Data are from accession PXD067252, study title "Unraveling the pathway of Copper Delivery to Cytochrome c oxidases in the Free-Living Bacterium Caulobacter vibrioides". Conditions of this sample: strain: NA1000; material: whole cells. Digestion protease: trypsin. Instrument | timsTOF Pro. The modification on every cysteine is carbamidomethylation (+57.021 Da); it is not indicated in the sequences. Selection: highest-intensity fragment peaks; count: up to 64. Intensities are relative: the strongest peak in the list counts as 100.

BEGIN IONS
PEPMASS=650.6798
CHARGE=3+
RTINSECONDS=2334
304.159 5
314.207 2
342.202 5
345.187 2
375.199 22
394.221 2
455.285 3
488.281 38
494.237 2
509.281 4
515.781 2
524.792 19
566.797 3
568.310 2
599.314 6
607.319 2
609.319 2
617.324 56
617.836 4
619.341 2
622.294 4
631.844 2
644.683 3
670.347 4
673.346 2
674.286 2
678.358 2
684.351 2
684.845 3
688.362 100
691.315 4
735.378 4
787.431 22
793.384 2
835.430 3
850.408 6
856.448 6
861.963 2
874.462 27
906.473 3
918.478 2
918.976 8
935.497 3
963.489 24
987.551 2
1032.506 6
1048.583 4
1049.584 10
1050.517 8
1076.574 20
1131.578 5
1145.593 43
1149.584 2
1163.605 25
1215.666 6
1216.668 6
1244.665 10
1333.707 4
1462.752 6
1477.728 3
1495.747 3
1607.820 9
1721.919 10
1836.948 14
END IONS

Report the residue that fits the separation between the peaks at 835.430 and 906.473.
Gap of 71.043 observed, consistent with residue mass 71.037 for alanine (A).

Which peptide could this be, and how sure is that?
LDLIQHDAGLSVAEIAER
Reliability: confident, 99%

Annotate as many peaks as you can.
304.16 -> y2, 314.21 -> a3, 342.20 -> b3, 375.20 -> y3, 394.22 -> y7++, 455.29 -> b4, 488.28 -> y4, 494.24 -> internal IQHD, 599.31 -> y5-H2O, 617.32 -> y5, 631.84 -> b12++, 644.68 -> parent-H2O+++, 670.35 -> y6-H2O, 684.35 -> y13++, 688.36 -> y6, 787.43 -> y7, 835.43 -> b7, 856.45 -> y8-H2O, 874.46 -> y8, 906.47 -> b8, 918.98 -> y17++, 935.50 -> a9, 963.49 -> b9, 987.55 -> y9, 1048.58 -> a10, 1076.57 -> b10, 1145.59 -> b11-H2O, 1163.61 -> b11, 1244.67 -> b12-H2O, 1333.71 -> b13, 1462.75 -> b14, 1477.73 -> y14-H2O, 1495.75 -> y14, 1721.92 -> y16, 1836.95 -> y17

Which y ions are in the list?
y2, y3, y4, y5, y6, y7, y8, y9, y13, y14, y16 and y17.

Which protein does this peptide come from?
Lrp-family transcriptional regulator (CCNA_03281, A0A0H3CCW8), residues 13 to 30.

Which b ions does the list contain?
b3, b4, b7, b8, b9, b10, b11, b12, b13 and b14.

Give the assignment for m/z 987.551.
That's y9 at m/z 987.551, in other words the last 9 residues (LSVAEIAER), charge 1+.